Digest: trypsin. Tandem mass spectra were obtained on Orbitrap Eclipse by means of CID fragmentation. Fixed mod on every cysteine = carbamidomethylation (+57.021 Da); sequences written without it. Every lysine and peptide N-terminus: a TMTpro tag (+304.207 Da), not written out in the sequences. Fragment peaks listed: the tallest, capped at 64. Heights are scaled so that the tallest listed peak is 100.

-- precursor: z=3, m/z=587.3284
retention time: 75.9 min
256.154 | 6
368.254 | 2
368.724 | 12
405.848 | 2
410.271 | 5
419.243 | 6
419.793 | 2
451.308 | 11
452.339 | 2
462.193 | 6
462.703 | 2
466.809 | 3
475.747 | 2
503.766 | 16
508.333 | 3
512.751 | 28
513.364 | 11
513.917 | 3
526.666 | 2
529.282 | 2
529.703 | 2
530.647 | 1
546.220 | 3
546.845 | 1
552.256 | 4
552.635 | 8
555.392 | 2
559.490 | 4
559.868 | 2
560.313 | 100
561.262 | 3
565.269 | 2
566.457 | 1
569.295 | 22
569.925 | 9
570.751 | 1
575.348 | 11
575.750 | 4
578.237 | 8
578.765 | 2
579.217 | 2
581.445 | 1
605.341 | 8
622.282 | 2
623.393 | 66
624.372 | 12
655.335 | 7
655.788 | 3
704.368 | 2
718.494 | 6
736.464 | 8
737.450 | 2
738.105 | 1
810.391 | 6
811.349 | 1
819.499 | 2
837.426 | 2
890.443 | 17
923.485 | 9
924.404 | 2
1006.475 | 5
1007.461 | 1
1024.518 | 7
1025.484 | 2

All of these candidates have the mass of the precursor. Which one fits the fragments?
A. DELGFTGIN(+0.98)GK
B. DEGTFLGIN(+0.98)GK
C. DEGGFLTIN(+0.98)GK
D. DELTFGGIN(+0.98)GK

Option: C; peptide: DEGGFLTIN(+0.98)GK.

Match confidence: 90%
Fragment ions:
| m/z | ion |
|---|---|
| 368.724 | y4²⁺ |
| 419.243 | y5²⁺ |
| 451.308 | y1 |
| 466.809 | y6-H2O²⁺ |
| 508.333 | y2 |
| 623.393 | y3 |
| 736.464 | y4 |
| 810.391 | b5 |
| 819.499 | y5-H2O |
| 923.485 | b6 |
| 1006.475 | b7-H2O |
| 1024.518 | b7 |